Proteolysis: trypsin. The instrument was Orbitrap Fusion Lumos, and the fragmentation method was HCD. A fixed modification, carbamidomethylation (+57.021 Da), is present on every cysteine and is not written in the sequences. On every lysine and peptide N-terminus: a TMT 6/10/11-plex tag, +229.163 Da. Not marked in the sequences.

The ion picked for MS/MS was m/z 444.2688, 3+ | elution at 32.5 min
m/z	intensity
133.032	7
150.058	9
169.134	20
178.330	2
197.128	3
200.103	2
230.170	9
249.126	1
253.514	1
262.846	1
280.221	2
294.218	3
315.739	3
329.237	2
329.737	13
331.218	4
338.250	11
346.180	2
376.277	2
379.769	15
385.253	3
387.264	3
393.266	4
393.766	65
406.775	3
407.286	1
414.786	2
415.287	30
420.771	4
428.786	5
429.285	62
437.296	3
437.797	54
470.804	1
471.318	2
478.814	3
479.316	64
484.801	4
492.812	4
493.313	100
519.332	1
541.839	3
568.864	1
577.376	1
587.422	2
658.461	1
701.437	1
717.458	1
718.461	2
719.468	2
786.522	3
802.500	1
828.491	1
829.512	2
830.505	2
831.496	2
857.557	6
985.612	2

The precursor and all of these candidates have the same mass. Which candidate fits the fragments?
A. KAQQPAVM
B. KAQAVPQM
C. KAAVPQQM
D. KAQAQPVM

Answer: D

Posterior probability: 99%
Identified fragments: 150.058 [y1]; 169.134 [internal PV-28]; 197.128 [internal PV]; 200.103 [internal AQ]; 230.170 [tag ion]; 249.126 [y2]; 294.218 [b1(2+)]; 329.737 [b2(2+)]; 346.180 [y3]; 385.253 [b3-17(2+)]; 393.766 [b3(2+)]; 420.771 [b4-17(2+)]; 429.285 [b4(2+)]; 484.801 [b5-17(2+)]; 493.313 [b5(2+)]; 541.839 [b6(2+)]; 587.422 [b1]; 658.461 [b2]; 786.522 [b3]; 857.557 [b4]; 985.612 [b5]